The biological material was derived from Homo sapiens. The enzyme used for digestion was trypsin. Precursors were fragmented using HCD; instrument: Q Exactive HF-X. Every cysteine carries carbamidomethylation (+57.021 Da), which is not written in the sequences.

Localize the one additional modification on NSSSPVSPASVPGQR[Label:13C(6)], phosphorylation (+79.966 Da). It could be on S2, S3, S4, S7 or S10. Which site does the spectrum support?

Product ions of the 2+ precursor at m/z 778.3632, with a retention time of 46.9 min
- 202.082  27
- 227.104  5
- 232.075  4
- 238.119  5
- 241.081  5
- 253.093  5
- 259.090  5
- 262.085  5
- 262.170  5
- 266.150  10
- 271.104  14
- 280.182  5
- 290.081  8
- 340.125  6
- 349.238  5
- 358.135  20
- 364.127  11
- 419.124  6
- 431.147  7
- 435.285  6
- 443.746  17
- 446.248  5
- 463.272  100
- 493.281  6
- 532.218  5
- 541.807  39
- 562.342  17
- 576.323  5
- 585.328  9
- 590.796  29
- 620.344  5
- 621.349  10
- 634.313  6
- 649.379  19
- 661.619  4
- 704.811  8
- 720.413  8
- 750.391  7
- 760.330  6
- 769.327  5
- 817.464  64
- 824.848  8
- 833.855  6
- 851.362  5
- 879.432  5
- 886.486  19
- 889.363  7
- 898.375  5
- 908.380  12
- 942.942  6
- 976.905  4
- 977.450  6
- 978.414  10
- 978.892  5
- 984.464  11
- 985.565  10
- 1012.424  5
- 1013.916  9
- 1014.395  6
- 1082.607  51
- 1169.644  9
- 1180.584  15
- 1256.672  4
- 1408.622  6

Site: S7. Peptide: NSSSPVS[Phospho]PASVPGQR[Label:13C(6)]. For y11^2 at 590.796, y9 at 984.464 and y11 at 1180.584, S7 gives a match and placement on S4 gives none. When tested against y6 at 649.379, y7 at 720.413 and y8 at 817.464, the placement at S7 holds and the placement at S10 does not. Agreement with y11^2 at 590.796, y9 at 984.464 and y11 at 1180.584 is found for S7 but not for S3.

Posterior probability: 99%
Annotated peaks: 463.272 y4 | 562.342 y5 | 649.379 y6 | 720.413 y7 | 817.464 y8 | 984.464 y9 | 1180.584 y11 | 590.796 y11^2 | 634.313 y12^2 | 202.082 b2 | 446.248 y4-NH3 | 886.486 y9-H3PO4 | 443.746 y9-H3PO4^2 | 493.281 y10-H3PO4^2 | 1082.607 y11-H3PO4 | 541.807 y11-H3PO4^2 | 1169.644 y12-H3PO4 | 585.328 y12-H3PO4^2 | 1256.672 y13-H3PO4 | 271.104 b3-H2O | 358.135 b4-H2O | 364.127 PVS[Phospho] internal | 532.218 PVS[Phospho]PA internal